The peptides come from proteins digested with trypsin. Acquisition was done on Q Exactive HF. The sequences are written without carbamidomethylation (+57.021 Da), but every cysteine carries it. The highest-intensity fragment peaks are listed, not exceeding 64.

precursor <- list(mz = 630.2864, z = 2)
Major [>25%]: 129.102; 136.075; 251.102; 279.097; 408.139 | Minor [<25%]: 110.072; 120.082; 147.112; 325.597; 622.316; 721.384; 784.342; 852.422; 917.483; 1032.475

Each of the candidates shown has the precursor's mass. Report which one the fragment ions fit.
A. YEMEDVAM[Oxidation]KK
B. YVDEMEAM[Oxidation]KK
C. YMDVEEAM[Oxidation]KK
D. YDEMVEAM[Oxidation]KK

D, that is, YDEMVEAM[Oxidation]KK. b and y ions that find a matching peak: 1 for A, 2 for B, 2 for C and 6 for D.

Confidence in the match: 0.99
Peak annotations:
ion	m/z
imm(Y)	136.075
y_1-H2O	129.102
b_2	279.097
a_2	251.102
b_3	408.139
y_6	721.384
y_7	852.422
y_5	622.316
y_1	147.112